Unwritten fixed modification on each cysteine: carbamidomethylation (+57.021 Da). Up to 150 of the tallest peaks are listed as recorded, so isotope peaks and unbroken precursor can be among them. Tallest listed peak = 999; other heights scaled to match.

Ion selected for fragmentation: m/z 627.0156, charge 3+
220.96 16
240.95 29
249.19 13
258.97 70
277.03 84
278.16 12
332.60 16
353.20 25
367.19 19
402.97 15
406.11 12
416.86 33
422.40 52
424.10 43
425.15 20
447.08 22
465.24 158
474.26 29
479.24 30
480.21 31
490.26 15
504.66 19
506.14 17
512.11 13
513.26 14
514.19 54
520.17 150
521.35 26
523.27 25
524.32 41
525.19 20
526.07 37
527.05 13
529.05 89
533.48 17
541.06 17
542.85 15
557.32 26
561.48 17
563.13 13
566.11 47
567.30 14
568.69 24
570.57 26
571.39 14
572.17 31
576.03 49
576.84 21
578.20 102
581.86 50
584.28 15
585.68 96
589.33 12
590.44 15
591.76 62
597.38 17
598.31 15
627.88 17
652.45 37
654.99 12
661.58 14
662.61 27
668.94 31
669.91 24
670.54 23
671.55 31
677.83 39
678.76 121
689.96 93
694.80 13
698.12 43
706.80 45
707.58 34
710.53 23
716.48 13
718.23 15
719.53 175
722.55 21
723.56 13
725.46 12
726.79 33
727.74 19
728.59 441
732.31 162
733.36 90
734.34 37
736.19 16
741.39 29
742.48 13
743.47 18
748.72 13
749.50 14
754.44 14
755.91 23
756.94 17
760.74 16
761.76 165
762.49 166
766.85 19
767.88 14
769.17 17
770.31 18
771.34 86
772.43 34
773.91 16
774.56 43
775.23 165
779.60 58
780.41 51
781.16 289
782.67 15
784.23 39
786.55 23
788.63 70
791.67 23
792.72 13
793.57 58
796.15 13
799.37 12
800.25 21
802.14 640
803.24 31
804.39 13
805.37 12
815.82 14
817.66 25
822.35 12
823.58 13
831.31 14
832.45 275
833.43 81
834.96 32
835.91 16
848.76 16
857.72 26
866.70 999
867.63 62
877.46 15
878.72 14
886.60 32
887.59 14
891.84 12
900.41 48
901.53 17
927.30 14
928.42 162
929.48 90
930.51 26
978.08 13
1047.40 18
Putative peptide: IVVHGLNVPKPVTTFEE
Certainty: confident, 99%
Formula: C87H139N21O25 | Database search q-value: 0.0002 | From protein: ATP-dependent RNA helicase dbp2 (dbp2, P24782) | Neutral mass: 1878.025 Da | Order not fixed by the main ion series: I1-V8, K10-T14
Annotation: 866.70 is b16++, 802.14 is b15++, 728.59 is b14++, 832.45 is b8+, 719.53 is b14-H2O++, 465.24 is b9++, 520.17 is b10-H2O++, 678.76 is y12-NH3++ or y12-H2O++, 578.20 is b16+++ or b11++, 529.05 is b10++ or b15-H2O+++, 277.03 is y2+, 833.43 is b8+ isotope, 424.10 is y3+, 524.32 is y9++

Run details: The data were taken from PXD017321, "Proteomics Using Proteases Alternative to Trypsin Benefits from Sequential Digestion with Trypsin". The sample analysed here came from Schizosaccharomyces pombe OY26. Sample conditions: strain: oy26; material: whole cell lysate; extract: in-gel digest with GluC. enzyme=Glu-C. Which instrument and fragmentation? LTQ Orbitrap Elite and CID. Expect fragment mass errors of up to 0.5 m/z.